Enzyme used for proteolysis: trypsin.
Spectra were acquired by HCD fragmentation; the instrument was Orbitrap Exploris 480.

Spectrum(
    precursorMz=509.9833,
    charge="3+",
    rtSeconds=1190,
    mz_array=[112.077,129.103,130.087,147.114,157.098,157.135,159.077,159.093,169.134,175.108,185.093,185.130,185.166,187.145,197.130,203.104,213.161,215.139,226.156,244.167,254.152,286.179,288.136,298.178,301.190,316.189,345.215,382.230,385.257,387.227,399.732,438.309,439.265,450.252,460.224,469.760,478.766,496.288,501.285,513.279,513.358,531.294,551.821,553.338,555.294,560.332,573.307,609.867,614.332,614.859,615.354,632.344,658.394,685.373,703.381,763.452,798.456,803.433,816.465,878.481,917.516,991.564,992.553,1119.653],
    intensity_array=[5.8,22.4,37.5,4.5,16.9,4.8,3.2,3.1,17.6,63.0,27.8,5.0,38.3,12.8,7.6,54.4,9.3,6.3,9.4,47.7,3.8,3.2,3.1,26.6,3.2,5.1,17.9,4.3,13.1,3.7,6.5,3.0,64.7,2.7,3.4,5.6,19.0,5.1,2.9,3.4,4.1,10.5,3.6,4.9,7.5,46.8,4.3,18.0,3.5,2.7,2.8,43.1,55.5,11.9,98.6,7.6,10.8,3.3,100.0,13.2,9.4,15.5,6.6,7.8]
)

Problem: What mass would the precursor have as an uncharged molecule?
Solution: Taking the proton mass 1.00728 off the m/z and then multiplying by 3 gives 1526.928 Da.

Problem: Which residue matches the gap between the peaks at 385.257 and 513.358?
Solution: With a residue mass of 128.095, lysine (K) matches the gap of 128.101.

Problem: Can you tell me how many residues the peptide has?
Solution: 13 residues in total.

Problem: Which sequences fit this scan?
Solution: LVPVKLDSYKPLR 0.99

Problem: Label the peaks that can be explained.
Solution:
185.166,a2
213.161,b2
382.230,y6²⁺
385.257,y3
438.309,int PVKL
439.265,y11³⁺
496.288,y8²⁺
513.358,y4
551.821,y9-NH3²⁺
553.338,int PVKLD
560.332,y9²⁺
609.867,y10²⁺
658.394,y11²⁺
763.452,y6
878.481,y7
991.564,y8
1119.653,y9
Apparently also in the isolation window: TTLATWTPK [z=2] - y1 147.114, b2 203.104, y2 244.167, b3 316.189, y3 345.215, b4 387.227, y4 531.294, y5 632.344, y6 703.381, y7 816.465, y8 917.516